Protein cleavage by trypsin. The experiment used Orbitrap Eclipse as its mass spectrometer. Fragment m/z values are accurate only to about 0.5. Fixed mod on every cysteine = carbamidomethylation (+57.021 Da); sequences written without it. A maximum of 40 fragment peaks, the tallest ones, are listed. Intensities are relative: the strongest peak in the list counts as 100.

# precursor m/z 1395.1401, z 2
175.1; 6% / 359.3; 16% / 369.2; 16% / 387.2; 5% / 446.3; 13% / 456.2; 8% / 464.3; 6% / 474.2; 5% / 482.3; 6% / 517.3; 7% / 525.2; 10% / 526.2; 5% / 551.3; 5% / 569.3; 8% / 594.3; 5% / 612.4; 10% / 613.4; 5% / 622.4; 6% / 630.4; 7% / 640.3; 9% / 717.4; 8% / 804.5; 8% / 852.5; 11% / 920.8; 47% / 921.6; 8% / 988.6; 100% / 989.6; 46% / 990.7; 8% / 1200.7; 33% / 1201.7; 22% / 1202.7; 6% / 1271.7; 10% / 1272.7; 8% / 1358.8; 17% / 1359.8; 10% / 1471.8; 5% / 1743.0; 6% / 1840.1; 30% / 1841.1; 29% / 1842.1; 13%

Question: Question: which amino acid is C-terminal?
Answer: Arginine, R.

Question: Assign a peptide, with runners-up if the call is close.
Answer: EEQSSSSSQPPSSLSAPDPSSSLASPSR (confidence 99%)

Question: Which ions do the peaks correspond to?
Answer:
| m/z | ion |
|---|---|
| 175.1 | y1 +R |
| 517.3 | y5 |
| 988.6 | y10 |
| 1200.7 | y12 +PD |
| 1271.7 | y13 +A |
| 1358.8 | y14 +S |
| 1471.8 | y15 +L |
| 1743.0 | y18 +PSS |
| 1840.1 | y19 +P |
| 920.8 | y19++ |
| 387.2 | b3 +EEQ |
| 474.2 | b4 +S |
| 612.4 | y6-H2O |
| 369.2 | b3-H2O |
| 456.2 | b4-H2O |
| 359.3 | y3 or a3 |
| 446.3 | y4 or a4 |
| 989.6 | y10 iso1 |
| 1201.7 | y12 iso1 |
| 1272.7 | y13 iso1 |
| 1359.8 | y14 iso1 |
| 1841.1 | y19 iso1 |

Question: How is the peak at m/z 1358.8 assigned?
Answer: Peak m/z 1358.8 -> y14: the last 14 residues (SAPDPSSSLASPSR), charge 1+.

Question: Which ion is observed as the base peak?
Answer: m/z 988.6 is y10: the last 10 residues (PSSSLASPSR), charge 1+.